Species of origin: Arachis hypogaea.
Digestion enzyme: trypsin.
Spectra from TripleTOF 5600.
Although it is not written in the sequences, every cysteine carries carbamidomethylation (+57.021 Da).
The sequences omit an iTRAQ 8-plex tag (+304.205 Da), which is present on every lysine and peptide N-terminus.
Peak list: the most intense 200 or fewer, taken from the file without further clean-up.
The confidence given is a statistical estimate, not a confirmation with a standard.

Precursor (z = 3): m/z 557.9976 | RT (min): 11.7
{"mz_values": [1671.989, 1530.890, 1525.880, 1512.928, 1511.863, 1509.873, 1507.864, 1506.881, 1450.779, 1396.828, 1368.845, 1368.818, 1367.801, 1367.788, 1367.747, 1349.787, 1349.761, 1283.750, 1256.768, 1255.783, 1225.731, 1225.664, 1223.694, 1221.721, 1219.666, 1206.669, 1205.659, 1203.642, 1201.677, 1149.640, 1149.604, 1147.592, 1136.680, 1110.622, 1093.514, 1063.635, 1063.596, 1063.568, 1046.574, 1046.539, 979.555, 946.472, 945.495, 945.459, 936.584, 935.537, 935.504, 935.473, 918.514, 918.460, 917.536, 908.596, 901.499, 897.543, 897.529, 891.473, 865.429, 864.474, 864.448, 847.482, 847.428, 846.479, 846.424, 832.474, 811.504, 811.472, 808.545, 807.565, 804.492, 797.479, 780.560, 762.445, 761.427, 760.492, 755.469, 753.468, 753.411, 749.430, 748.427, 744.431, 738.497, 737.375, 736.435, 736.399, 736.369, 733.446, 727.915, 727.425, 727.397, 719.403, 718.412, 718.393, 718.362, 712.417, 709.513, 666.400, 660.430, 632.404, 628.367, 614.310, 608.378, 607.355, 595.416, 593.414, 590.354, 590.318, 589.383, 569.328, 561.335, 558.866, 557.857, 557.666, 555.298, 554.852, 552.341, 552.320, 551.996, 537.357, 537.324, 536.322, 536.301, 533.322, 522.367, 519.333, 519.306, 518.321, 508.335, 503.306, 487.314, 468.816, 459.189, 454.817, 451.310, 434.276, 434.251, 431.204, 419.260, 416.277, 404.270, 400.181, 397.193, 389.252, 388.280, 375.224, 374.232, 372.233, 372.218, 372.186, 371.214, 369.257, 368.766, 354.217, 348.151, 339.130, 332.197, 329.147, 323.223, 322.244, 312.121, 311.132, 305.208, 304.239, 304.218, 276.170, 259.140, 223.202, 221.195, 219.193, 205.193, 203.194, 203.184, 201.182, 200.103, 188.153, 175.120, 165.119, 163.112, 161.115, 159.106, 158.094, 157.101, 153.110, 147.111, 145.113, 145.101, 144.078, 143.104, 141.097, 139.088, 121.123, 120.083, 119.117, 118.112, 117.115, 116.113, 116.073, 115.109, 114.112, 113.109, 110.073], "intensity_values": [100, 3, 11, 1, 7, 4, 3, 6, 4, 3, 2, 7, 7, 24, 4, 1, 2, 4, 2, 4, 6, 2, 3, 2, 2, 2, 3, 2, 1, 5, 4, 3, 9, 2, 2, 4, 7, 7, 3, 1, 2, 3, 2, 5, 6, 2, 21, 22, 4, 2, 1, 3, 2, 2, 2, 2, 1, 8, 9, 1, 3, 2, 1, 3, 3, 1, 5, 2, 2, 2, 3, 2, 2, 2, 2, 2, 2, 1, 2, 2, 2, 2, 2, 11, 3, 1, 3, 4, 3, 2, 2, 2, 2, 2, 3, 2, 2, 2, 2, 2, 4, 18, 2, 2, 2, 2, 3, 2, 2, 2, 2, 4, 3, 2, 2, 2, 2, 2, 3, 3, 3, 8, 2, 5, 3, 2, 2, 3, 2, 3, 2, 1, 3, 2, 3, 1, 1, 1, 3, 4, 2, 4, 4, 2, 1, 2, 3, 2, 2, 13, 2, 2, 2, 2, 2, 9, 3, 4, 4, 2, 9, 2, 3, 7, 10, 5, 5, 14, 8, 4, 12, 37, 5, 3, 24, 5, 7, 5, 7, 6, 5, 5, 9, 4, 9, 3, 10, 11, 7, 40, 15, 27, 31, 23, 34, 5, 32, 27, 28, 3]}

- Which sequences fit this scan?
  KAQEAFLTR, 0.99

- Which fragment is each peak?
  reporter (113.11) | reporter (114.11) | reporter (115.11) | reporter (116.11) | reporter (117.12) | reporter (118.11) | reporter (119.12) | y1-NH3 (158.09) | y1 (175.12) | y2-NH3 (259.14) | y2 (276.17) | int(AQE-H2O) (311.13) | int(AQE) (329.15) | int(AFL) (332.20) | b1++ (369.26) | y3-NH3 (372.22) | y3 (389.25) | int(AQEA) (400.18) | b3++ (468.82) | b4++ (533.32) | y4 (536.32) | prec-H2O+++ (552.00) | prec-NH3+++ (552.32) | y5-NH3 (590.32) | y5 (607.36) | a1 (709.51) | y6-H2O (718.39) | y6 (736.40) | a2 (780.56) | b2 (808.55) | y7-NH3 (847.43) | y7 (864.45) | a3 (908.60) | y8-NH3 (918.46) | y8 (935.50) | b5 (1136.68) | b6 (1283.75) | a7 (1368.85) | b7 (1396.83) | prec (1671.99)

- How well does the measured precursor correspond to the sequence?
  The calculated m/z equals 558.0049; accordingly, the error equals -13.1 ppm.

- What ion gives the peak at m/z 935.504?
  The peak at m/z 935.504 comes from y8, that is, the last 8 residues (AQEAFLTR), charge 1+.

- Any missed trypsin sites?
  1 altogether: after K1.